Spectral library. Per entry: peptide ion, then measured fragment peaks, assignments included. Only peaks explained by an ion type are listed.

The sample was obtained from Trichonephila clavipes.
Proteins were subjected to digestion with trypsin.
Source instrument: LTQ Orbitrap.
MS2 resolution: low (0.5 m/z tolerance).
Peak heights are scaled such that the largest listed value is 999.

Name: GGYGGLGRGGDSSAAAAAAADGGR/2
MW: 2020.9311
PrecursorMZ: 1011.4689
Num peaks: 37
289.20 104 y3
404.26 130 y4
475.24 236 y5
477.23 74 a6
487.26 148 b6-H2O
505.25 80 b6
546.37 632 y6
617.33 653 y7
670.26 90 y8-H2O
688.38 984 y8
759.50 999 y9 or y18^2
775.33 98 b9
815.71 55 y19^2
830.43 841 y10
844.44 70 y20^2
873.12 228 y21^2
901.48 807 y11
1103.44 385 b13-H2O
1121.42 250 b13
1192.52 287 b14
1229.54 226 y15-H2O
1263.45 441 b15
1316.47 734 b16-H2O
1334.49 472 b16
1387.59 338 b17-H2O
1458.46 280 b18-H2O
1460.71 318 y17
1476.48 516 b18
1499.64 53 y18-H2O
1517.66 700 y18
1529.53 147 b19-H2O
1547.49 342 b19
1600.80 96 b20-H2O
1618.58 155 b20
1715.55 72 b21-H2O
1733.56 415 b21
1907.85 185 y22
ID confidence: high